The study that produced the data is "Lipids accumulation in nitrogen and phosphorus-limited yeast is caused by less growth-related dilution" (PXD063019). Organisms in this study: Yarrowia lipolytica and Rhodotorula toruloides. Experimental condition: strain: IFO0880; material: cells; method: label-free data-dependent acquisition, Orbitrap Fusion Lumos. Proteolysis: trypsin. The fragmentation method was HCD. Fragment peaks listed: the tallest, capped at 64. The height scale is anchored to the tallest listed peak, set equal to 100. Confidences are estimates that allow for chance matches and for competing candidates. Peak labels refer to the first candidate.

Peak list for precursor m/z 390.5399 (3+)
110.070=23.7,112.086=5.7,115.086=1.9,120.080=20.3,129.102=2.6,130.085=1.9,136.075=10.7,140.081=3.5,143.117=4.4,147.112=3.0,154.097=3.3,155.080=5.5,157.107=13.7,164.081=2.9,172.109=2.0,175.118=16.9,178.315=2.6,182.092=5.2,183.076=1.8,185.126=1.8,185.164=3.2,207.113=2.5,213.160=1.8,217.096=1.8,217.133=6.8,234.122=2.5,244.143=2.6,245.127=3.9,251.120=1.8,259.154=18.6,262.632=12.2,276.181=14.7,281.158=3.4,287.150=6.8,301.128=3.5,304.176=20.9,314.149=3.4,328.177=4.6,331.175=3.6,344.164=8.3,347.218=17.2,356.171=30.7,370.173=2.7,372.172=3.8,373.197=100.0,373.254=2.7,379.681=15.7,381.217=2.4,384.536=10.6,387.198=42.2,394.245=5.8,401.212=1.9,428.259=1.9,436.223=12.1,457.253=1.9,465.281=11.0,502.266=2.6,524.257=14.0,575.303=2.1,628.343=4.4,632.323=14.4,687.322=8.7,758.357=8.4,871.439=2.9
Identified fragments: 175.118: y(1), 387.198: y(3), 524.257: y(4), 262.632: y(4)++, 687.322: y(5), 344.164: y(5)++, 758.357: y(6), 379.681: y(6)++, 871.439: y(7), 436.223: y(7)++, 157.107: y(1)-H2O, 370.173: y(3)-NH3, 182.092: b(2)-H2O, 183.076: b(2)-NH3, 281.158: b(3)-H2O, 394.245: b(4)-H2O, 465.281: b(5)-H2O, 628.343: b(6)-H2O, 172.109: a(2), 384.536: precursor-H2O+++, 110.070: imm H, 112.086: imm R-NH3, 136.075: imm Y
Proposed sequence: QAVLAYHPDR
Assignment confidence: 0.99
Modified residues: none; Calculated monoisotopic mass: 1168.5989 Da; Matched intensity: 42%; Cleavages seen: 6 of 9; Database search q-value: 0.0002; Order not shown by the fragments: Q1-V3, P8-D9